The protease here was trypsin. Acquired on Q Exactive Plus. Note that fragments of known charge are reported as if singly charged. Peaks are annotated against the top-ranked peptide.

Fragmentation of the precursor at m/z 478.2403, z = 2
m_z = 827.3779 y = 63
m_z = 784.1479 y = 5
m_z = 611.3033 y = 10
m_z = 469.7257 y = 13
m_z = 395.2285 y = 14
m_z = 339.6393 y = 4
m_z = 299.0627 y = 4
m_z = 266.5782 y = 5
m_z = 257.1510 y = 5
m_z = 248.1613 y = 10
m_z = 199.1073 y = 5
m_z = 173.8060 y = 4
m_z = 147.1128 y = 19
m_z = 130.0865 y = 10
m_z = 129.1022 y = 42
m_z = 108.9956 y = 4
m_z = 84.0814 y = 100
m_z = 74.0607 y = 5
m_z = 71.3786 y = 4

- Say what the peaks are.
  m/z 147.1128: y1 +K
m/z 248.1613: y2 +T
m/z 395.2285: y3 +F
m/z 611.3033: y5 +TD
m/z 827.3779: y7 +SE
m/z 129.1022: y1-H2O
m/z 130.0865: y1-NH3
m/z 199.1073: b2-NH3
m/z 469.7257: precursor-NH3^2
m/z 74.0607: immonium T
m/z 84.0814: immonium K-NH3

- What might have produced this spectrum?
  #1 KSETDFTK | confident

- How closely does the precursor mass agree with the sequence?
  The error is +0.2 ppm, given a calculated m/z of 478.2402.

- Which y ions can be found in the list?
  y1, y2, y3, y5 and y7.

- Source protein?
  T9SS C-terminal target domain-containing protein (SAMN05444388_108162, A0A1M6PPE8), residues 281 to 288 (shared; other genes: 2).

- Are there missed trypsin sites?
  Missed after K1; count 1.